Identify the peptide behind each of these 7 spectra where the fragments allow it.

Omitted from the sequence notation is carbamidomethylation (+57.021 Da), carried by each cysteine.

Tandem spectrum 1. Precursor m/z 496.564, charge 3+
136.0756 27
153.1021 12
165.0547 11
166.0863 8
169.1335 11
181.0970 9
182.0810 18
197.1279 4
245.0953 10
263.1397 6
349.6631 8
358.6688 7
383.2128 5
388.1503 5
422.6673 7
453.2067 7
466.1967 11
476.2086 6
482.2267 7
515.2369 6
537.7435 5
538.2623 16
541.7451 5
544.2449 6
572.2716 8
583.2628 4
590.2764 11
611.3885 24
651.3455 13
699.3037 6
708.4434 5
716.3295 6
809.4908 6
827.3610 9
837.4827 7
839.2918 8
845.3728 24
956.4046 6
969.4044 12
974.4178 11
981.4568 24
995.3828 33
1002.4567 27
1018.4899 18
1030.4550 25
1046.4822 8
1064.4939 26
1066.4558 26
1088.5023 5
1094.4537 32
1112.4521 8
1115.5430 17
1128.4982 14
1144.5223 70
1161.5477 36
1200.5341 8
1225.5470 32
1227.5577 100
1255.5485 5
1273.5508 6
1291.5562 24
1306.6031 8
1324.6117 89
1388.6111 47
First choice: VPM(+15.99)GIEEQVGVIY plus a calcium ion in place of two protons (+37.947 Da), site not determined
Assignment confidence: 90%
From protein: ATP synthase subunit alpha, mitochondrial (atp-1, Q9XXK1)
Taxon: Caenorhabditis elegans
Fragment ions:
136.0756 27 imm. Y
153.1021 12 unknown
165.0547 11 unknown
166.0863 8 unknown
169.1335 11 a2
181.0970 9 unknown
182.0810 18 y1
197.1279 4 b2
245.0953 10 unknown
263.1397 6 unknown
349.6631 8 unknown
358.6688 7 unknown
383.2128 5 unknown
388.1503 5 unknown
422.6673 7 unknown
453.2067 7 unknown
466.1967 11 unknown
476.2086 6 unknown
482.2267 7 unknown
515.2369 6 unknown
537.7435 5 unknown
538.2623 16 unknown
541.7451 5 unknown
544.2449 6 internal PM(+15.99)GIE
572.2716 8 unknown
583.2628 4 unknown
590.2764 11 unknown
611.3885 24 unknown
651.3455 13 unknown
699.3037 6 unknown
708.4434 5 unknown
716.3295 6 unknown
809.4908 6 unknown
827.3610 9 y7-H2O
837.4827 7 unknown
839.2918 8 unknown
845.3728 24 y7
956.4046 6 y8-H2O
969.4044 12 unknown
974.4178 11 y8
981.4568 24 unknown
995.3828 33 unknown
1002.4567 27 unknown
1018.4899 18 unknown
1030.4550 25 b10-CH4SO
1046.4822 8 unknown
1064.4939 26 unknown
1066.4558 26 a10
1088.5023 5 unknown
1094.4537 32 b10
1112.4521 8 unknown
1115.5430 17 unknown
1128.4982 14 unknown
1144.5223 70 y10
1161.5477 36 unknown
1200.5341 8 unknown
1225.5470 32 unknown
1227.5577 100 y11-CH4SO
1255.5485 5 unknown
1273.5508 6 y11-H2O
1291.5562 24 y11
1306.6031 8 b12
1324.6117 89 y12-CH4SO
1388.6111 47 y12

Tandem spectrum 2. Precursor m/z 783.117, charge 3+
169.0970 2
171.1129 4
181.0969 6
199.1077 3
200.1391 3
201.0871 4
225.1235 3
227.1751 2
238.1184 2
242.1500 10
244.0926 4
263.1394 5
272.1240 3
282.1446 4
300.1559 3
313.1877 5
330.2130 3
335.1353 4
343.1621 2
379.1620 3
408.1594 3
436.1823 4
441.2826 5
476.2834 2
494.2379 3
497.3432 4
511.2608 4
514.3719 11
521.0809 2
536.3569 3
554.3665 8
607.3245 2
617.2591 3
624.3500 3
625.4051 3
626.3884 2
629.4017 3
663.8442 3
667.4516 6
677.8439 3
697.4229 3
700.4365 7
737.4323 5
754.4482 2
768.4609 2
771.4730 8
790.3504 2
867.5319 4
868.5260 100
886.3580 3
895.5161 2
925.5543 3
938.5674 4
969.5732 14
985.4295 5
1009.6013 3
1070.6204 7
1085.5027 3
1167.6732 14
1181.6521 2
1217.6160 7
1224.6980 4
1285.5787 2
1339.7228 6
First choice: IQAKIIAEAANGPTTPAADRILL
Assignment confidence: 99%
PTMs: none
Elemental formula: C104H179N29O32
Bonds covered: 17 of 22
From protein: Glutamate dehydrogenase (gdh-1, Q23621)
Taxon: Caenorhabditis elegans
Residues the ladder does not order: I1-Q2, A7-E8, R20-L23
Fragment ions:
169.0970 2 internal PA
171.1129 4 internal PT-CO
181.0969 6 internal PT-H2O
199.1077 3 internal PT
200.1391 3 internal AK
201.0871 4 internal AE
225.1235 3 b2-NH3
227.1751 2 y2-H2O
238.1184 2 unknown
242.1500 10 b2
244.0926 4 unknown
263.1394 5 unknown
272.1240 3 internal AEA
282.1446 4 internal PTT-H2O
300.1559 3 internal PTT
313.1877 5 b3
330.2130 3 unknown
335.1353 4 unknown
343.1621 2 internal AEAA
379.1620 3 unknown
408.1594 3 unknown
436.1823 4 unknown
441.2826 5 b4
476.2834 2 y9-H2O^2
494.2379 3 unknown
497.3432 4 y4-NH3
511.2608 4 internal PAADR
514.3719 11 y4
521.0809 2 unknown
536.3569 3 b5-H2O
554.3665 8 b5
607.3245 2 unknown
617.2591 3 unknown
624.3500 3 internal PAADRI
625.4051 3 unknown
626.3884 2 unknown
629.4017 3 y5
663.8442 3 unknown
667.4516 6 b6
677.8439 3 unknown
697.4229 3 unknown
700.4365 7 y6
737.4323 5 unknown
754.4482 2 y7-NH3
768.4609 2 unknown
771.4730 8 y7
790.3504 2 unknown
867.5319 4 b8
868.5260 100 y8
886.3580 3 unknown
895.5161 2 unknown
925.5543 3 unknown
938.5674 4 b9
969.5732 14 y9
985.4295 5 unknown
1009.6013 3 b10
1070.6204 7 y10
1085.5027 3 unknown
1167.6732 14 y11
1181.6521 2 unknown
1217.6160 7 unknown
1224.6980 4 y12
1285.5787 2 unknown
1339.7228 6 unknown

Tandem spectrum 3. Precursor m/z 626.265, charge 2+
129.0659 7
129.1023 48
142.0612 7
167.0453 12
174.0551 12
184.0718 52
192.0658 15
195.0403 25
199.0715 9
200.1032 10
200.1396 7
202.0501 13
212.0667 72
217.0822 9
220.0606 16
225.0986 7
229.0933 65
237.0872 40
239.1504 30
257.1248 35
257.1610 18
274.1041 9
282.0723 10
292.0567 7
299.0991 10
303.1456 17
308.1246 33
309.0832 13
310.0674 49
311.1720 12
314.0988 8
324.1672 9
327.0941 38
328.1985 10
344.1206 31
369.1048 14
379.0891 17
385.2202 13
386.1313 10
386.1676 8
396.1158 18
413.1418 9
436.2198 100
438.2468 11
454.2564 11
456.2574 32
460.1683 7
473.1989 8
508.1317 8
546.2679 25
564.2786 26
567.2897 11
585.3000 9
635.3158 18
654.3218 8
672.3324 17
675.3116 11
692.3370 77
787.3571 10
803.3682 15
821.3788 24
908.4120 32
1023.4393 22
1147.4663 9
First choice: NNDSEGAQKAW(+31.99)
Assignment confidence: 90%
PTMs: dioxidation on W11
Elemental formula: C50H74N16O22
Bonds covered: 9 of 10
From protein: Lupus La protein (ssb-1, O01806)
Taxon: Caenorhabditis elegans
Residues the ladder does not order: none
Fragment ions:
129.0659 7 internal GA
129.1023 48 unknown
142.0612 7 unknown
167.0453 12 unknown
174.0551 12 unknown
184.0718 52 unknown
192.0658 15 unknown
195.0403 25 unknown
199.0715 9 internal SE-H2O
200.1032 10 internal AQ
200.1396 7 internal KA
202.0501 13 unknown
212.0667 72 b2-NH3
217.0822 9 internal SE
220.0606 16 unknown
225.0986 7 unknown
229.0933 65 b2
237.0872 40 y1
239.1504 30 unknown
257.1248 35 internal GAQ
257.1610 18 internal QK
274.1041 9 internal SEG
282.0723 10 unknown
292.0567 7 unknown
299.0991 10 unknown
303.1456 17 unknown
308.1246 33 y2
309.0832 13 unknown
310.0674 49 unknown
311.1720 12 unknown
314.0988 8 unknown
324.1672 9 unknown
327.0941 38 b3-NH3
328.1985 10 internal AQK
344.1206 31 b3
369.1048 14 unknown
379.0891 17 unknown
385.2202 13 internal GAQK
386.1313 10 unknown
386.1676 8 internal EGAQ
396.1158 18 unknown
413.1418 9 b4-H2O
436.2198 100 y3
438.2468 11 unknown
454.2564 11 unknown
456.2574 32 unknown
460.1683 7 unknown
473.1989 8 unknown
508.1317 8 unknown
546.2679 25 y4-H2O
564.2786 26 y4
567.2897 11 unknown
585.3000 9 unknown
635.3158 18 y5
654.3218 8 unknown
672.3324 17 unknown
675.3116 11 y6-NH3
692.3370 77 y6
787.3571 10 unknown
803.3682 15 y7-H2O
821.3788 24 y7
908.4120 32 y8
1023.4393 22 y9
1147.4663 9 unknown

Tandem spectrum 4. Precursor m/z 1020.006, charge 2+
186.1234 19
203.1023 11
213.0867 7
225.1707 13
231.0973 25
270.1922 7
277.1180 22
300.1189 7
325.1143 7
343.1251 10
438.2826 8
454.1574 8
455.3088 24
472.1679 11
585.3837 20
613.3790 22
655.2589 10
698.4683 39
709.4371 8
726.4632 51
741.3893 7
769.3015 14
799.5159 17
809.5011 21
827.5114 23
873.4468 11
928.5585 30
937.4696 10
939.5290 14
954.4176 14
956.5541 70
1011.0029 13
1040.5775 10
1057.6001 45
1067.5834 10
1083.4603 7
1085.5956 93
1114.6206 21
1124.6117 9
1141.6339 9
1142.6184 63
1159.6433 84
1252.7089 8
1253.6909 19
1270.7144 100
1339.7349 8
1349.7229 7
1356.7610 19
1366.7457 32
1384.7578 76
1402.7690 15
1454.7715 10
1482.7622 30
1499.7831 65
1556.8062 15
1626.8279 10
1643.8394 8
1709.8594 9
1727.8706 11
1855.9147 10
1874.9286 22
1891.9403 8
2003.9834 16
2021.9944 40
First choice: RIGKSALTEEGKNN(+0.98)GSTEF
Assignment confidence: 99%
PTMs: deamidation on N14
Elemental formula: C85H139N25O33
Bonds covered: 14 of 18
From protein: Large ribosomal subunit protein uL3 (rpl-3, P50880)
Taxon: Caenorhabditis elegans
Residues the ladder does not order: R1-I2, G3-K4, S5-A6, T17-E18
Fragment ions:
186.1234 19 internal GK
203.1023 11 internal TE-CO
213.0867 7 internal TE-H2O
225.1707 13 unknown
231.0973 25 internal TE
270.1922 7 b2
277.1180 22 y2-H2O
300.1189 7 unknown
325.1143 7 unknown
343.1251 10 unknown
438.2826 8 b4-NH3
454.1574 8 unknown
455.3088 24 b4
472.1679 11 unknown
585.3837 20 a6
613.3790 22 b6
655.2589 10 y6
698.4683 39 a7
709.4371 8 b7-NH3
726.4632 51 b7
741.3893 7 b14-H2O^2
769.3015 14 y7
799.5159 17 a8
809.5011 21 b8-H2O
827.5114 23 b8
873.4468 11 unknown
928.5585 30 a9
937.4696 10 b18^2
939.5290 14 b9-NH3
954.4176 14 y9
956.5541 70 b9
1011.0029 13 p-H2O^2
1040.5775 10 unknown
1057.6001 45 a10
1067.5834 10 b10-H2O
1083.4603 7 y10
1085.5956 93 b10
1114.6206 21 a11
1124.6117 9 b11-H2O
1141.6339 9 unknown
1142.6184 63 b11
1159.6433 84 unknown
1252.7089 8 b12-H2O
1253.6909 19 b12-NH3
1270.7144 100 b12
1339.7349 8 unknown
1349.7229 7 unknown
1356.7610 19 a13
1366.7457 32 b13-H2O
1384.7578 76 b13
1402.7690 15 unknown
1454.7715 10 unknown
1482.7622 30 b14-NH3
1499.7831 65 b14
1556.8062 15 b15
1626.8279 10 unknown
1643.8394 8 b16
1709.8594 9 unknown
1727.8706 11 b17-NH3
1855.9147 10 b18-H2O
1874.9286 22 unknown
1891.9403 8 unknown
2003.9834 16 unknown
2021.9944 40 unknown

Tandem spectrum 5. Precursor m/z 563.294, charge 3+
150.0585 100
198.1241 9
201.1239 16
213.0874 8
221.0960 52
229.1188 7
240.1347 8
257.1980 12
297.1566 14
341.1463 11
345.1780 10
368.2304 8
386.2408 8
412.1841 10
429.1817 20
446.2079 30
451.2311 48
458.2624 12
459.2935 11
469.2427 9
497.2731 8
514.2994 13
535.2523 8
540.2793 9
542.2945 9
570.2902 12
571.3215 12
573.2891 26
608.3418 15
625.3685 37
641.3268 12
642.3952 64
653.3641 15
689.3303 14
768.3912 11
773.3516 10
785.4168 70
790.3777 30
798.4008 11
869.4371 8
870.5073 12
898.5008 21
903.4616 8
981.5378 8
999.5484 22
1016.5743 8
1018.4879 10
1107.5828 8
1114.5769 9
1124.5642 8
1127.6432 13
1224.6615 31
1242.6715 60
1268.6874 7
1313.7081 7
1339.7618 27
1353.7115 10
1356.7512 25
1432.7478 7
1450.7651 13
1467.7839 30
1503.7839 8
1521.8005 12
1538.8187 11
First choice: KKEQGVDLTKDPQAM
Assignment confidence: 99%
PTMs: none
Elemental formula: C71H122N20O25S
Bonds covered: 12 of 14
From protein: Heat shock protein hsp-6 (hsp-6, P11141)
Taxon: Caenorhabditis elegans
Residues the ladder does not order: P12-Q13
Fragment ions:
150.0585 100 y1
198.1241 9 unknown
201.1239 16 internal DL-CO
213.0874 8 internal DP
221.0960 52 y2
229.1188 7 internal DL
240.1347 8 unknown
257.1980 12 b2
297.1566 14 internal PQA
341.1463 11 internal DPQ
345.1780 10 internal TKD
368.2304 8 b3-H2O
386.2408 8 b3
412.1841 10 internal DPQA
429.1817 20 y4-NH3
446.2079 30 y4
451.2311 48 unknown
458.2624 12 internal DLTK
459.2935 11 unknown
469.2427 9 internal KDPQ
497.2731 8 b4-NH3
514.2994 13 b4
535.2523 8 unknown
540.2793 9 unknown
542.2945 9 unknown
570.2902 12 unknown
571.3215 12 b5
573.2891 26 unknown
608.3418 15 unknown
625.3685 37 unknown
641.3268 12 unknown
642.3952 64 unknown
653.3641 15 b6-NH3
689.3303 14 y6
768.3912 11 b7-NH3
773.3516 10 y7-NH3
785.4168 70 b7
790.3777 30 y7
798.4008 11 unknown
869.4371 8 unknown
870.5073 12 a8
898.5008 21 b8
903.4616 8 y8
981.5378 8 b9-H2O
999.5484 22 b9
1016.5743 8 unknown
1018.4879 10 y9
1107.5828 8 unknown
1114.5769 9 unknown
1124.5642 8 unknown
1127.6432 13 b10
1224.6615 31 b11-H2O
1242.6715 60 b11
1268.6874 7 unknown
1313.7081 7 unknown
1339.7618 27 unknown
1353.7115 10 unknown
1356.7512 25 unknown
1432.7478 7 unknown
1450.7651 13 b13-NH3
1467.7839 30 b13
1503.7839 8 unknown
1521.8005 12 b14-NH3
1538.8187 11 b14

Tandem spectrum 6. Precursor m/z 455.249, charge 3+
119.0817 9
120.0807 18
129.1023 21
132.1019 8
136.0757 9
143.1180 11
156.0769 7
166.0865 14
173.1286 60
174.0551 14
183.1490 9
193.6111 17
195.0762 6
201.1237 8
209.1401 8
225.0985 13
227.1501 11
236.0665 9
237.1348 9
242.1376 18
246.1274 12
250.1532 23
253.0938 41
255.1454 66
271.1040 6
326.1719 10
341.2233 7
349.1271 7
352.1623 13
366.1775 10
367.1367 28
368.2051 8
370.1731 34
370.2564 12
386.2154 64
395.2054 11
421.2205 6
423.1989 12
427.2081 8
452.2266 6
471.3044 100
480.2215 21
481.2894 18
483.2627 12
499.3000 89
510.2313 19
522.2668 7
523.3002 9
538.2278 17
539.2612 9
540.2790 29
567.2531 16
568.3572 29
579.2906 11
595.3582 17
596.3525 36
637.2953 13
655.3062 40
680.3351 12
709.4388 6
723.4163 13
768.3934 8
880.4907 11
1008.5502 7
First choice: TQRLPLDGIDHV
Assignment confidence: 99%
PTMs: none
Elemental formula: C59H98N18O19
Bonds covered: 8 of 11
From protein: Galectin (lec-5, G5EFI4)
Taxon: Caenorhabditis elegans
Residues the ladder does not order: T1-R3, H11-V12
Fragment ions:
119.0817 9 unknown
120.0807 18 unknown
129.1023 21 unknown
132.1019 8 unknown
136.0757 9 unknown
143.1180 11 unknown
156.0769 7 unknown
166.0865 14 unknown
173.1286 60 unknown
174.0551 14 unknown
183.1490 9 unknown
193.6111 17 b3^2
195.0762 6 unknown
201.1237 8 unknown
209.1401 8 unknown
225.0985 13 unknown
227.1501 11 unknown
236.0665 9 unknown
237.1348 9 y2-H2O
242.1376 18 unknown
246.1274 12 unknown
250.1532 23 b4^2
253.0938 41 unknown
255.1454 66 y2
271.1040 6 unknown
326.1719 10 internal PLD
341.2233 7 unknown
349.1271 7 unknown
352.1623 13 y3-H2O
366.1775 10 internal IDH
367.1367 28 unknown
368.2051 8 b3-H2O
370.1731 34 y3
370.2564 12 unknown
386.2154 64 b3
395.2054 11 unknown
421.2205 6 unknown
423.1989 12 internal GIDH
427.2081 8 unknown
452.2266 6 unknown
471.3044 100 a4
480.2215 21 unknown
481.2894 18 b4-H2O
483.2627 12 y4
499.3000 89 b4
510.2313 19 unknown
522.2668 7 y5-H2O
523.3002 9 unknown
538.2278 17 unknown
539.2612 9 unknown
540.2790 29 y5
567.2531 16 unknown
568.3572 29 a5
579.2906 11 unknown
595.3582 17 unknown
596.3525 36 b5
637.2953 13 y6-H2O
655.3062 40 y6
680.3351 12 unknown
709.4388 6 b6
723.4163 13 unknown
768.3934 8 y7
880.4907 11 unknown
1008.5502 7 unknown

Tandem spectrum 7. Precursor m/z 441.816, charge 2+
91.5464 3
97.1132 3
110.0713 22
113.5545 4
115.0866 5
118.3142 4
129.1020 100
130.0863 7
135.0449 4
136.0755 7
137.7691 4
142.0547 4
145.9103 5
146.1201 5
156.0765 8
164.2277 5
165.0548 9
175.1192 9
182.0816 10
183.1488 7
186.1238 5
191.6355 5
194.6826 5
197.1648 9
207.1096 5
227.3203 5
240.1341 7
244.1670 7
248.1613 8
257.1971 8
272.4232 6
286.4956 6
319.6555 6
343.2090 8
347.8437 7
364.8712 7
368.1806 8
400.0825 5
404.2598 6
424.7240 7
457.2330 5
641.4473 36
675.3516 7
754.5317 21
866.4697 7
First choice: KLKRKPI
Assignment confidence: 50%
Close rivals: KIIKRPK - 20%; KLKLKPR - 10%
Another sequence also explains some of the peaks.
Fragment ions (first sequence):
91.5464 3 unknown
97.1132 3 unknown
110.0713 22 unknown
113.5545 4 unknown
115.0866 5 unknown
118.3142 4 unknown
129.1020 100 unknown
130.0863 7 unknown
135.0449 4 unknown
136.0755 7 unknown
137.7691 4 unknown
142.0547 4 unknown
145.9103 5 unknown
146.1201 5 unknown
156.0765 8 unknown
164.2277 5 unknown
165.0548 9 unknown
175.1192 9 unknown
182.0816 10 unknown
183.1488 7 unknown
186.1238 5 unknown
191.6355 5 unknown
194.6826 5 unknown
197.1648 9 unknown
207.1096 5 unknown
227.3203 5 unknown
240.1341 7 unknown
244.1670 7 unknown
248.1613 8 unknown
257.1971 8 unknown
272.4232 6 unknown
286.4956 6 unknown
319.6555 6 unknown
343.2090 8 unknown
347.8437 7 unknown
364.8712 7 unknown
368.1806 8 unknown
400.0825 5 unknown
404.2598 6 unknown
424.7240 7 unknown
457.2330 5 unknown
641.4473 36 y5
675.3516 7 unknown
754.5317 21 y6
866.4697 7 unknown

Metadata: Sample species: Caenorhabditis elegans. The proteins had been digested by chymotrypsin.